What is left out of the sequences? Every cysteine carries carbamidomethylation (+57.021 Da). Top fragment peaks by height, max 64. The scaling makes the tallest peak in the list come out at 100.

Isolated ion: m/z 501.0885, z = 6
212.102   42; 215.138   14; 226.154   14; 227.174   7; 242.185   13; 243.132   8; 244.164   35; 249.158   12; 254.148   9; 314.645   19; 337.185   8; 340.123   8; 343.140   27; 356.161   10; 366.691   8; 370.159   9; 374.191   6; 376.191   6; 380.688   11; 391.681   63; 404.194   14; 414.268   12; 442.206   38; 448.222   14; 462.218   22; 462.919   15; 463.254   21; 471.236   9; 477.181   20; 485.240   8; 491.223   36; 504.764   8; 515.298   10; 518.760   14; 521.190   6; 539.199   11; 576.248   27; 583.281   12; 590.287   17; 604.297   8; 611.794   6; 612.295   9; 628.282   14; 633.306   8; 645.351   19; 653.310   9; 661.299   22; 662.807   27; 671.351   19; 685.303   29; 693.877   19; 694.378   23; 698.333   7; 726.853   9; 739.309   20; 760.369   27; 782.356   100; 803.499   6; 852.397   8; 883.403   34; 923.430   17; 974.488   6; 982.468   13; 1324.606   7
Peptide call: ALSDHHVYLEGTLLKPNMVTPGHSCPK
Confidence: very high, 99%
Lower-ranked matches: nothing close
Modifications: only the fixed ones
Chemical formula: C132H209N37O39S2
Precursor error: -2.5 ppm
Matched intensity: 71%
Source protein: Fructose-bisphosphate aldolase B (aldob, P53447)
Species: Sparus aurata
Observed mass: 3000.487 Da
Assignments: internal PN at 212.102, internal TL at 215.138, y2-H2O at 226.154, internal LL at 227.174, internal LK at 242.185, internal LE at 243.132, y2 at 244.164, b3-H2O at 254.148, y5^2 at 314.645, internal SDH at 340.123, internal PNM at 343.140, internal HHV at 374.191, b7^2 at 380.688, y7^2 at 391.681, y3 at 404.194, y8^2 at 442.206, b8^2 at 462.218, internal KPNM at 471.236, internal SDHH at 477.181, y4 at 491.223, b9^2 at 518.760, internal PGHSC at 539.199, b10^2 at 583.281, b11^2 at 611.794, b11^2 M+1 at 612.295, y5 at 628.282, a6 at 633.306, b12-H2O^2 at 653.310, b6 at 661.299, y12^2 at 662.807, y6 at 685.303, y13^2 at 726.853, b7 at 760.369, y7 at 782.356, y8 at 883.403, b8 at 923.430, y18-H2O^2 at 974.488, y9 at 982.468, y12 at 1324.606

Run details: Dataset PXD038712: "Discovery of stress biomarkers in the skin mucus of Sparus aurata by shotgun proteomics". Sample organism: Sparus aurata. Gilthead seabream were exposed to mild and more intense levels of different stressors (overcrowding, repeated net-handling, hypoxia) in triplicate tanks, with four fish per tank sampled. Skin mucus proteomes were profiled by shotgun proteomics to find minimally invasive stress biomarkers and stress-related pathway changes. Conditions of this sample: material: skin mucus; treatment: hypoxia. Digestion: trypsin. Acquisition was done on Q Exactive.